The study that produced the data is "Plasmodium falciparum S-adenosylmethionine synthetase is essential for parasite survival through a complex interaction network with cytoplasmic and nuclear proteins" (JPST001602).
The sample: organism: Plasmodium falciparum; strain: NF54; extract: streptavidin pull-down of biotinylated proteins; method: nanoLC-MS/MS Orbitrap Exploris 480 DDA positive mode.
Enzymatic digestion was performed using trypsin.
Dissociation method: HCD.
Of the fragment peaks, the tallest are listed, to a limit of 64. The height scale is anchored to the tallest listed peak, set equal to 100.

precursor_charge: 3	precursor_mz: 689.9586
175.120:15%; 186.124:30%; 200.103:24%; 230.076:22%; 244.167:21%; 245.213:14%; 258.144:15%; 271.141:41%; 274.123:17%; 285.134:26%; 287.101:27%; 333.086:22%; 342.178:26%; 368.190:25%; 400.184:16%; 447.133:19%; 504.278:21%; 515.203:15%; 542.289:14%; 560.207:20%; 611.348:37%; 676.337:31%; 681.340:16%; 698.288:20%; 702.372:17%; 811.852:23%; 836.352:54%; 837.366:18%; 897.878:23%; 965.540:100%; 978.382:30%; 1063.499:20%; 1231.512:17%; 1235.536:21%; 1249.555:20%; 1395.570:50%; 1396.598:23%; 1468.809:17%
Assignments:
| m/z | ion |
|---|---|
| 274.123 | b2 |
| 287.101 | internal-GDN |
| 333.086 | internal-C[Carbamidomethyl]GD |
| 400.184 | internal-GDNI |
| 447.133 | internal-C[Carbamidomethyl]GDN |
| 504.278 | y4 |
| 676.337 | y6 |
| 698.288 | y12²⁺ |
| 811.852 | y14²⁺ |
| 836.352 | y7 |
| 897.878 | y16²⁺ |
| 1063.499 | y9 |
| 1235.536 | y11 |
| 1395.570 | y12 |
Top candidate: IC[Carbamidomethyl]GDNIC[Carbamidomethyl]GDNIC[Carbamidomethyl]GDDKNK (firm)
Elemental formula: C79H130N26O33S3
Calculated monoisotopic mass: 2066.8456 Da
Mass error: +4.1 ppm
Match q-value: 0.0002
Residues whose order the peaks leave open: I1-C2, G3-D4, N5-I6, G8-D9, N10-I11, G13-D14, D15-K18